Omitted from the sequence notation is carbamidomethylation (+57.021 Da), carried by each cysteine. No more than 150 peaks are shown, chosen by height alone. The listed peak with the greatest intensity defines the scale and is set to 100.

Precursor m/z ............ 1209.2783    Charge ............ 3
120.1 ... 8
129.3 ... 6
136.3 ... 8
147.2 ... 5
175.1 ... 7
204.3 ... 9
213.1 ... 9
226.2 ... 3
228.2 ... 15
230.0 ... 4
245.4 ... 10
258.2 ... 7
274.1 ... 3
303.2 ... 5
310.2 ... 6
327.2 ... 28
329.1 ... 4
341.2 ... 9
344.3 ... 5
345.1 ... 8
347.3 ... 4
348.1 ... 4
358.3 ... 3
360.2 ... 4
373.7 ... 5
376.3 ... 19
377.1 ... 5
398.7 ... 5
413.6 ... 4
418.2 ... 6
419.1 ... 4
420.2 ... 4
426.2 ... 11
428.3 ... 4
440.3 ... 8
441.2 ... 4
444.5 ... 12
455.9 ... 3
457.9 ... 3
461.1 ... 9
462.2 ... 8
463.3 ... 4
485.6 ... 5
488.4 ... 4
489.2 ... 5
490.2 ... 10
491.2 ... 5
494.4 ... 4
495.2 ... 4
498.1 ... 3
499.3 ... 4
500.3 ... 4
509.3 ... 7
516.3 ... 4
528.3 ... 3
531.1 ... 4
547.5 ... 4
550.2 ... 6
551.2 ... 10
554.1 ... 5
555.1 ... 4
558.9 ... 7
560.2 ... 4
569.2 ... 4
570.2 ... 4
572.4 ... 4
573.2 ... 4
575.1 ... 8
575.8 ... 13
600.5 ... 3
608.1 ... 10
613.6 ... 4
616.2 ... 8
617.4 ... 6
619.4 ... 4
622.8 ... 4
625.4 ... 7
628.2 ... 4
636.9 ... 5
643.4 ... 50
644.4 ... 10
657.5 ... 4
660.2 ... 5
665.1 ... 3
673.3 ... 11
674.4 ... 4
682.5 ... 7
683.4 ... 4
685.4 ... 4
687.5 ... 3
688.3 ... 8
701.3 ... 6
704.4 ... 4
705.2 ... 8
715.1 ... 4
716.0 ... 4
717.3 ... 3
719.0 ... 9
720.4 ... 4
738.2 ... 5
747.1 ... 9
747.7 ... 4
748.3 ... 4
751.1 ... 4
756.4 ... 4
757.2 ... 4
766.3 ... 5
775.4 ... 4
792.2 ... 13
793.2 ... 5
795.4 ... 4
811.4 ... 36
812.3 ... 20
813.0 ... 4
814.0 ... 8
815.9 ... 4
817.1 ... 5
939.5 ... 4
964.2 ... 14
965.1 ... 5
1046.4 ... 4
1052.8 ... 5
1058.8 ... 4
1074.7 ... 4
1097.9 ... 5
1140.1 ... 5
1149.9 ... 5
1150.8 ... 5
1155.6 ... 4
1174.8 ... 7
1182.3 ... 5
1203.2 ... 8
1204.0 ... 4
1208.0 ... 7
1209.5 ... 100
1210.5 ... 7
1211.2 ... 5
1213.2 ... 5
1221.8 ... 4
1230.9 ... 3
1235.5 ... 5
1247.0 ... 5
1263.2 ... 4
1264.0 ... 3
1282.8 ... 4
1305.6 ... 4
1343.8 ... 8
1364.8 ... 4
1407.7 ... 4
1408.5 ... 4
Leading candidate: KLGDNTYPFLLTFPDYLPCSVMLQPAPQDVGK at M+1
Conf.: 80%
Peak assignments: 147.2: y1+ | 204.3: y2+ | 303.2: y3+ | 418.2: y4+ | 643.4: y6+ | 811.4: y8+ | 939.5: y9+ | 1282.8: y12+ | 685.4: y13++ | 1182.3: y21++ | 792.2: b7+ | 682.5: b12++ | 1221.8: b21++ | 1343.8: b23++ | 1407.7: b24++ | 775.4: b7-NH3+ | 1203.2: precursor-H2O+++ | 120.1: Imm-F | 644.4: y6+ isotope | 793.2: b7+ isotope | 812.3: y8+ isotope

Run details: Organism of origin: Mus musculus. Experimental condition: material: retina; genotype: RhoP23H/WT heterozygous; health: retinitis pigmentosa model (autosomal dominant). Digestion protease: trypsin. Fragmentation: HCD; instrument: Orbitrap Fusion Lumos. Fragments were measured at unit resolution, so match them within 0.5 m/z.